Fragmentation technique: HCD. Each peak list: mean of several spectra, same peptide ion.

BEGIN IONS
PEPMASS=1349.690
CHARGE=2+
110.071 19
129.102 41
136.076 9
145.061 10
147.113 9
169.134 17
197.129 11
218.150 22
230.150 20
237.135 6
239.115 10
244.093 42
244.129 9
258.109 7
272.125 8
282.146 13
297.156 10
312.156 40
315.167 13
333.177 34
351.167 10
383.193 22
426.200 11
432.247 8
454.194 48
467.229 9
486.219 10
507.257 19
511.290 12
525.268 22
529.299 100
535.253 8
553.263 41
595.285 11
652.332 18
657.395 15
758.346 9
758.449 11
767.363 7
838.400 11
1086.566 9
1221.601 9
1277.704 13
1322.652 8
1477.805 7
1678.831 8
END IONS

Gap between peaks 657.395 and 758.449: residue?
The separation is 101.054, consistent with threonine (T) at residue mass 101.048.

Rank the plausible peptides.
{"Q[-17.0265]VAN[+0.9840]GVVDAFVHTVEQYVTKPVDAK": "firm"}

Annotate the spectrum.
H immonium: 110.071
y1-H2O: 129.102
Y immonium: 136.076
y1: 147.113
int(PV-CO): 169.134
int(PV): 197.129
y2: 218.150
int(TK): 230.150
int(VH): 237.135
int(HT): 239.115
int(AN[+0.9840]G): 244.093
int(EQ): 258.109
int(N[+0.9840]GV): 272.125
b3: 282.146
int(PVD): 312.156
y3-H2O: 315.167
y3: 333.177
int(PVDA): 383.193
a5: 426.200
y4: 432.247
b5: 454.194
int(HTVE): 467.229
y5-H2O: 511.290
a6: 525.268
y5: 529.299
b6-H2O: 535.253
b6: 553.263
b7: 652.332
y6: 657.395
y7: 758.449
b8: 767.363
b9: 838.400
b12: 1221.601
b13: 1322.652
y13: 1477.805
b16: 1678.831

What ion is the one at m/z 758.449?
The signal at m/z 758.449 is annotated y7: the last 7 residues (TKPVDAK), charge 1+.

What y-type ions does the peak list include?
y1, y2, y3, y4, y5, y6, y7 and y13.

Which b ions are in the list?
b3, b5, b6, b7, b8, b9, b12, b13 and b16.